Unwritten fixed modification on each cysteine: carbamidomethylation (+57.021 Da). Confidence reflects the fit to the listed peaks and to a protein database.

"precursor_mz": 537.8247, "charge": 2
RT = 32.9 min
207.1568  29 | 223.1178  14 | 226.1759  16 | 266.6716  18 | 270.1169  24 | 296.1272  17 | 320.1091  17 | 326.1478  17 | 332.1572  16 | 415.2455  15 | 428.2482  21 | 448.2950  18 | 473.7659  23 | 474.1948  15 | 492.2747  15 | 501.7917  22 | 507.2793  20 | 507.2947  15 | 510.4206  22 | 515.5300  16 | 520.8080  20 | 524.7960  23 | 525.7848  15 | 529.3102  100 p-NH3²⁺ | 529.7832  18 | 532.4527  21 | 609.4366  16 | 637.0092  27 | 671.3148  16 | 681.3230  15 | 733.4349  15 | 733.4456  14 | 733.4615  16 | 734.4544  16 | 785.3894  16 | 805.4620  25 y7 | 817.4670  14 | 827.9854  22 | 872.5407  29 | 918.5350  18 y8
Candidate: RLGVPIYTR
Confidence in the match: probable, 90%
Modified residues: none
Chemical formula: C49H83N15O12
Monoisotopic mass: 1073.6346 Da
Share of listed intensity explained: 17%
Source protein: Ferredoxin--NADP reductase (NEF87_004805, A0ABY6HYA4)
Residues: 315-323
Species: Candidatus Lokiarchaeum
Measured neutral mass: 1073.635 Da
Order not shown by the fragments: G3-R9

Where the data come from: The sample under study is from Candidatus Lokiarchaeum ossiferum. The sample: material: formaldehyde-crosslinked cell lysate; treatment: anti-Lokiactin antibody pull-down; extract: immunoprecipitation, on-bead digest. Protein digestion was performed with trypsin. Measured on timsTOF HT.